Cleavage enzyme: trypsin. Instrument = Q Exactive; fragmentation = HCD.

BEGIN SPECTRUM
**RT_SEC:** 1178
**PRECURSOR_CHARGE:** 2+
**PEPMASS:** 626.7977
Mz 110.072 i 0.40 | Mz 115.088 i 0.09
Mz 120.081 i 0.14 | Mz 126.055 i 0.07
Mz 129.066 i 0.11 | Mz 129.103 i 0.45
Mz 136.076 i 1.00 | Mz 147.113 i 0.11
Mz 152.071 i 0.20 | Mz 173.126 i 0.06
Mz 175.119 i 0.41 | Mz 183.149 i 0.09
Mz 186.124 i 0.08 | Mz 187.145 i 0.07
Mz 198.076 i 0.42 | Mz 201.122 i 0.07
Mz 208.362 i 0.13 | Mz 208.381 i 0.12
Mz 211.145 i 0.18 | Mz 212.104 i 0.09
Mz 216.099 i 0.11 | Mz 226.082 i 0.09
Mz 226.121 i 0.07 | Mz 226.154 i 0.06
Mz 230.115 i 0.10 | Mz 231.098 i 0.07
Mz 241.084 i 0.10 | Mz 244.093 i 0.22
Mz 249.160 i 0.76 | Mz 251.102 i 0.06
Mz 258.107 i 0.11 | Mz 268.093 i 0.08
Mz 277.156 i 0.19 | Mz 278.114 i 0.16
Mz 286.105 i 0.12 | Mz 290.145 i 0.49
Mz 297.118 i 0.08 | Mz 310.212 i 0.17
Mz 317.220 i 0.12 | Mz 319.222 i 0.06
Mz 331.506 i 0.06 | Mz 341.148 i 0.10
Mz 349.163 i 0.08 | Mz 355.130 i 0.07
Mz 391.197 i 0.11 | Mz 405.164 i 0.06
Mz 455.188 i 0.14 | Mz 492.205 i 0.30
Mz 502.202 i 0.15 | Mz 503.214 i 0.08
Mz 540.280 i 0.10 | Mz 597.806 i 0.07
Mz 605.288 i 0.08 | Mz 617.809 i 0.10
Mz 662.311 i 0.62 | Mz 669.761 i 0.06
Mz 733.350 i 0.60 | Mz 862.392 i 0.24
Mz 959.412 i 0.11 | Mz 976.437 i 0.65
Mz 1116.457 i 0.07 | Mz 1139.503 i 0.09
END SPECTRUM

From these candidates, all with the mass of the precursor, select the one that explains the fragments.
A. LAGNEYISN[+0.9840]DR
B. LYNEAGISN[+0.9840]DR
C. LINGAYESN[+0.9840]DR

Choice B, LYNEAGISN[+0.9840]DR. Counting the matched b and y ions gives 5 for A, 11 for B and 4 for C.

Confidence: secure, 99%
Explained peaks:
ion	m/z
internal-AG	129.07
Imm-Y	136.08
y1	175.12
internal-IS	201.12
internal-NE-28	216.10
internal-NE-18	226.08
internal-NE	244.09
a2	249.16
internal-EAG	258.11
b2	277.16
internal-YN	278.11
y2	290.15
b3	391.20
y4	492.21
b4-17	503.21
y5	605.29
y6	662.31
y7	733.35
y8	862.39
y9-17	959.41
y9	976.44
y10	1139.50